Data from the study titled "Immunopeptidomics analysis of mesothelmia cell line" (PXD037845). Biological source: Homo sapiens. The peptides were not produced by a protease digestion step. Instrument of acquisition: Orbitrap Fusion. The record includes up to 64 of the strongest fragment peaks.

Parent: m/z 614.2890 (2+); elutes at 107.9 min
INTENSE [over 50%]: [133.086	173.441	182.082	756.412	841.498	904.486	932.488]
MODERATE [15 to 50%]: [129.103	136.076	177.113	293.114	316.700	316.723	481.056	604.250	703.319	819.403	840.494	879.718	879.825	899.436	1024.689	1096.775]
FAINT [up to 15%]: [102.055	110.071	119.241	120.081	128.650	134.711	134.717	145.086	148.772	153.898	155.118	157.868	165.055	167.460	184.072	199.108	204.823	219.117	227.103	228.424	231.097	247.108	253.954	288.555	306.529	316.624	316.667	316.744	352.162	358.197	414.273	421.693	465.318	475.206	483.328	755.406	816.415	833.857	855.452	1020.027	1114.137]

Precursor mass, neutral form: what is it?
1226.563 Da, the result of (m/z minus 1.00728) times 2.

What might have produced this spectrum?
AEHHEVLTEY
Assignment confidence: 99%

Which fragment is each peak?
102.055 → imm E
110.071 → imm H
136.076 → imm Y
182.082 → y1
293.114 → y2-18
352.162 → b6^2
475.206 → b4
604.250 → b5
703.319 → b6
899.436 → b8-18

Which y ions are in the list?
y1.

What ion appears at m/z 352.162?
m/z 352.162 = b6^2; the first 6 residues (AEHHEV), charge 2+.

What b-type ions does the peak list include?
b4, b5 and b6.